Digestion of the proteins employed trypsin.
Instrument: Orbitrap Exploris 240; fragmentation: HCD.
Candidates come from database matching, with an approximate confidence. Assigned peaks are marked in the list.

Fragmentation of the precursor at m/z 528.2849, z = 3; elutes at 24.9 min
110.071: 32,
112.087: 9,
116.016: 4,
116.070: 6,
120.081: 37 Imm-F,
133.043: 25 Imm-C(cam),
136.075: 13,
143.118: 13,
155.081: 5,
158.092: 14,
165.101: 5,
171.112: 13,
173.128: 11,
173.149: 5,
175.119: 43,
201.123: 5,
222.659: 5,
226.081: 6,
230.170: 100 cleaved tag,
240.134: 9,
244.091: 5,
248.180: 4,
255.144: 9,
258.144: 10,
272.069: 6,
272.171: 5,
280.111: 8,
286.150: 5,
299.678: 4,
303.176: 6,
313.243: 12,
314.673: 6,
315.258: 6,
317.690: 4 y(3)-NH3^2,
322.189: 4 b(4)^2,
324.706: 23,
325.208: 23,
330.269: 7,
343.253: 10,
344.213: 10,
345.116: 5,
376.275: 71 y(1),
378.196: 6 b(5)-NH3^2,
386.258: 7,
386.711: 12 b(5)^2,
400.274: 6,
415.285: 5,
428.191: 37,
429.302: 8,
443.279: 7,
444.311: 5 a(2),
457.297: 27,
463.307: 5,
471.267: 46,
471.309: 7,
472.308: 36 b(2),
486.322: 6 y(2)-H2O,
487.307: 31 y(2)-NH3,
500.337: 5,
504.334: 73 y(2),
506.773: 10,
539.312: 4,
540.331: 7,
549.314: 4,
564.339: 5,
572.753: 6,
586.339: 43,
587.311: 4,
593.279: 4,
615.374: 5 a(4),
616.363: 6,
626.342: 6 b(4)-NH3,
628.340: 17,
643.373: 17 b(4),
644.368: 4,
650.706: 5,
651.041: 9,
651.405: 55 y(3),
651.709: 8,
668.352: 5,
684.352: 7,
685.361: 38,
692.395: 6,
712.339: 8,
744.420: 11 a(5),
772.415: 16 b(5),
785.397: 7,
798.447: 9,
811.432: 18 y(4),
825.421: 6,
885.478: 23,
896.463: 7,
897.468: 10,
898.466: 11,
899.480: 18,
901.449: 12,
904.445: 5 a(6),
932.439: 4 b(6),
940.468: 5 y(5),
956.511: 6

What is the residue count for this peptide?
It contains 9 residues.

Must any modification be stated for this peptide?
Yes (a TMT 6/10/11-plex tag on K2, carbamidomethylation on C6 and a TMT 6/10/11-plex tag on K9).

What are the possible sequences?
NK[TMT6plex]GNEC[Carbamidomethyl]FQK[TMT6plex], confident, 99%

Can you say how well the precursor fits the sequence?
Theoretical m/z = 528.2852, thus error = -0.7 ppm.

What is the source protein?
Stress-induced-phosphoprotein 1 (Stip1, Q60864), residues 365 to 373.